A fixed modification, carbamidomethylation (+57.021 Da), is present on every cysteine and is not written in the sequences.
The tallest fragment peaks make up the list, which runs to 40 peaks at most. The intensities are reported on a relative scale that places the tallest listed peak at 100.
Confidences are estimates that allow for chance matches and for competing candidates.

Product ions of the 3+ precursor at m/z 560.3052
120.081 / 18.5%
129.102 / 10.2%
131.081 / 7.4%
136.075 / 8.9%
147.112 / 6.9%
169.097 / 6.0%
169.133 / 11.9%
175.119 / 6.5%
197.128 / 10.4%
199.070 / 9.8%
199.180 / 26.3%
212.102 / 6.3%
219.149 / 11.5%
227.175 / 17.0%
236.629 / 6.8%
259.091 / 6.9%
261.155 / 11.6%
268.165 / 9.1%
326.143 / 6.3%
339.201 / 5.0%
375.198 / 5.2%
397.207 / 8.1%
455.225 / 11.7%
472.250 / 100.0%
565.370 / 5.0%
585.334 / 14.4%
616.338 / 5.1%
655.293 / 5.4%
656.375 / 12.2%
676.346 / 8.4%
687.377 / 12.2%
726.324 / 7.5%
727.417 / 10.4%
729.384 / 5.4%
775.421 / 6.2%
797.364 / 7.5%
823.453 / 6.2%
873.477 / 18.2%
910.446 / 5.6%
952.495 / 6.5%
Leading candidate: LIAPVAEEEAAIPNNK
Reliability: 99%
Next best: none in contention
Molecular formula: C74H123N19O25; Theoretical neutral mass: 1677.8938 Da; Precursor error: +0.0 ppm; Explained intensity: 69%; Backbone bonds with an ion: 10 of 15; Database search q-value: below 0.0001; Precursor neutral mass: 1677.894 Da; Stretches of unproven order: A3-A6
Peak annotations:
  129.102 y1-18
  131.081 y2^2
  147.112 y1
  169.097 int AP
  169.133 int PV-28
  197.128 int PV
  199.180 a2
  212.102 int PN
  227.175 b2
  236.629 y4^2
  259.091 int EE
  261.155 y2
  268.165 int APV
  326.143 int PNN
  339.201 int APVA
  375.198 y3
  397.207 int PVAE
  455.225 y4-17
  472.250 y4
  565.370 b6
  585.334 y5
  655.293 int PVAEEE
  656.375 y6
  823.453 b8
  952.495 b9

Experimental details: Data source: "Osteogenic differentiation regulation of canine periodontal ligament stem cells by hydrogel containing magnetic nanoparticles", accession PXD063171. The specimen is from Canis lupus lupus. Sample details: material: periodontal ligament stem cells. The proteins were cleaved with trypsin. Mass spectrometer used: Q Exactive.